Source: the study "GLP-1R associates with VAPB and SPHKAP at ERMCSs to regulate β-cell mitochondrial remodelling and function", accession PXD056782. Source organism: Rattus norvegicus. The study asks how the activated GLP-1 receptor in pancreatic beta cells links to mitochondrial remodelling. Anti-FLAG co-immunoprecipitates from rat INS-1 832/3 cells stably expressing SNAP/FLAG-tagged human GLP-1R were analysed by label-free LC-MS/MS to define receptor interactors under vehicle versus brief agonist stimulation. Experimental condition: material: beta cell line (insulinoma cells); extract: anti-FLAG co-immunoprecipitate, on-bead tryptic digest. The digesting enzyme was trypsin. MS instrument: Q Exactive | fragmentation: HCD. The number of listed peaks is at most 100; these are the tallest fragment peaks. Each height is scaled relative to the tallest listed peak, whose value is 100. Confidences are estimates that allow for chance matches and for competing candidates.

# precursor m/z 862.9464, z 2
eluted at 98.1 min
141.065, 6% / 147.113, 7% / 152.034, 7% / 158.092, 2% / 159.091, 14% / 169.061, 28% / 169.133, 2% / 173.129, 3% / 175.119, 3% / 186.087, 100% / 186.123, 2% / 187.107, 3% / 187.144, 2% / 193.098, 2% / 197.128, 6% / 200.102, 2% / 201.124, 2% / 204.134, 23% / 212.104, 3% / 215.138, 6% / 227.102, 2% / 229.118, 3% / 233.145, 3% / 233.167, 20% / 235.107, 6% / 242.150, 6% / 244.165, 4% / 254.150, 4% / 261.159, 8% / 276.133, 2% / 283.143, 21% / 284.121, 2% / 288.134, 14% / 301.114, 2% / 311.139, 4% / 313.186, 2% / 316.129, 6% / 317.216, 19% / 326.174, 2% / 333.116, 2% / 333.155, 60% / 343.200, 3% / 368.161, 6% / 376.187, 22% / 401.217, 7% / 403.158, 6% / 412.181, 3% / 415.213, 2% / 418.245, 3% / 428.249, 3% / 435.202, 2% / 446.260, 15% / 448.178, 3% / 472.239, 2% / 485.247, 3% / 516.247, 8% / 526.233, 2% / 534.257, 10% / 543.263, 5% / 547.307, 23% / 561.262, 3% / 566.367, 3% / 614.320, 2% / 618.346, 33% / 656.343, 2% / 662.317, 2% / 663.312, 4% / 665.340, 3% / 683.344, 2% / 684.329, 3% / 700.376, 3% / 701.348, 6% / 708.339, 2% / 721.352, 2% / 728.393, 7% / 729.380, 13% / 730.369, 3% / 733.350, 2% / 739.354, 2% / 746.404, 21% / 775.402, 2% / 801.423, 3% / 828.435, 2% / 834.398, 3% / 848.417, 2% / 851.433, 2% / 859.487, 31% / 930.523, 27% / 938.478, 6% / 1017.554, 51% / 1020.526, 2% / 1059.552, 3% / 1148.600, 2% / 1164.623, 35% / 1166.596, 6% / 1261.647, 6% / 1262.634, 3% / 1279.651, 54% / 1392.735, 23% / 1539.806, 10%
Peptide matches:
* GQFLDFSALQATELGK	secure, 99%
Chemical formula: C78H121N19O25 | Precursor error: +0.1 ppm | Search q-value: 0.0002 | Observed mass: 1723.878 Da
Fragment ions:
ion	m/z
b2	186.087
b3	333.155
y10	1017.554
y11	1164.623
y6	618.346
y8	859.487
b2-NH3	169.061
y9	930.523
y2	204.134
y13	1392.735
y5	547.307
int(FLD)	376.187
y7	746.404
y3	317.216
y4	446.260
y7-NH3	729.380
y14	1539.806
int(FL)	261.159
y7-H2O	728.393
y1	147.113
y12-H2O	1261.647
b3-NH3	316.129
int(FS)	235.107
int(LQ)	242.150
y2-NH3	187.107
y4-H2O	428.249
y12-NH3	1262.634
b5	561.262
int(LD)	229.118
y2-H2O	186.123
int(ALQ)	313.186
int(QF)	276.133
int(LD-CO)	201.124
int(QA)	200.102
b6	708.339
a2	158.092